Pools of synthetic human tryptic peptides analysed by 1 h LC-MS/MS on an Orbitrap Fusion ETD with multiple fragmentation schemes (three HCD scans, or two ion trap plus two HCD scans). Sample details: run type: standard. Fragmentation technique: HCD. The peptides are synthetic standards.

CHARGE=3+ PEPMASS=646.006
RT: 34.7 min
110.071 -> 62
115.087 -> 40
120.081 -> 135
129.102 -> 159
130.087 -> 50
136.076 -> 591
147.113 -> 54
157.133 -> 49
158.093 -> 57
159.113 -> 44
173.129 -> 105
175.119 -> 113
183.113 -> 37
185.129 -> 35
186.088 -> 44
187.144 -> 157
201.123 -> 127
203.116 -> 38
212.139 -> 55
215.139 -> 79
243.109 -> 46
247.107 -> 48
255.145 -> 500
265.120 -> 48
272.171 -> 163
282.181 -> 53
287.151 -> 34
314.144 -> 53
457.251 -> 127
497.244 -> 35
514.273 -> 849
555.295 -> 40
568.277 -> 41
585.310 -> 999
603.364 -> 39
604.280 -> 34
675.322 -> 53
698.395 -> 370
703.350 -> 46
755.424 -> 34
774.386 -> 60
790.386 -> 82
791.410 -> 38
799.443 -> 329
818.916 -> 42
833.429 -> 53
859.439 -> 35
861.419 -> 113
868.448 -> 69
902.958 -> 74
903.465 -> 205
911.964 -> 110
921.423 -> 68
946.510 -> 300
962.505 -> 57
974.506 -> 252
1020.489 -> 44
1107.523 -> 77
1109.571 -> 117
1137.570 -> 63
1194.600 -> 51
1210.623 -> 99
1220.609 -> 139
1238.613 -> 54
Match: ISVFREGNAYTLAGGQPR
Conf.: very high
Modified residues: none; Molecular formula: C85H134N26O26; Calculated monoisotopic mass: 1934.9963 Da; Backbone bonds with an ion: 13 of 17; Precursor neutral mass: 1934.996 Da
Fragment ions: 120.081 -> Imm-F, 136.076 -> Imm-Y, 157.133 -> internal-LA-28, 158.093 -> y1-17, 173.129 -> a2, 175.119 -> y1, 183.113 -> b2-18, 185.129 -> internal-LA, 186.088 -> internal-NA, 187.144 -> internal-TL-28, 201.123 -> b2, 215.139 -> internal-TL, 243.109 -> internal-GNA, 247.107 -> internal-YT-18, 255.145 -> y2-17, 265.120 -> internal-YT, 272.171 -> y2, 282.181 -> b3-18, 314.144 -> internal-AGGQ, 457.251 -> y4, 497.244 -> y5-17, 514.273 -> y5, 585.310 -> y6, 603.364 -> b5, 698.395 -> y7, 799.443 -> y8, 818.916 -> y15^2, 859.439 -> y16-18^2, 868.448 -> y16^2, 902.958 -> y17-18^2, 903.465 -> b8, 911.964 -> y17^2, 946.510 -> a9, 962.505 -> y9, 974.506 -> b9, 1109.571 -> a10, 1137.570 -> b10, 1210.623 -> a11, 1220.609 -> b11-18, 1238.613 -> b11